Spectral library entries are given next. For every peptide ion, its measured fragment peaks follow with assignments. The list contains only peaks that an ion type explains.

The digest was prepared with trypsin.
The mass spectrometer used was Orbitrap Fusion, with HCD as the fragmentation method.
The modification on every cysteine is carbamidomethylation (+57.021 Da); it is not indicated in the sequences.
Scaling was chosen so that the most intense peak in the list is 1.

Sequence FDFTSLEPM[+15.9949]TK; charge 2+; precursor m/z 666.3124
1. 120.081 = 1.00 <imm(F)>
2. 129.102 = 0.26 <y_1-H2O>
3. 147.113 = 0.19 <y_1>
4. 235.108 = 0.18 <a_2>
5. 263.103 = 0.29 <b_2>
6. 428.251 = 0.21 <y_4-CH4SO>
7. 492.248 = 0.45 <y_4>
8. 821.407 = 0.17 <y_7>
Confidence in the match: very strong

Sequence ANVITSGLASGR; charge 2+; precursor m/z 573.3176
1. 169.061 = 0.18 <b_2-NH3>
2. 175.119 = 0.35 <y_1>
3. 186.087 = 0.76 <b_2>
4. 285.156 = 0.57 <b_3>
5. 560.314 = 0.20 <y_6>
6. 647.346 = 0.35 <y_7>
7. 748.394 = 1.00 <y_8>
8. 861.477 = 0.57 <y_9>
Confidence in the match: very strong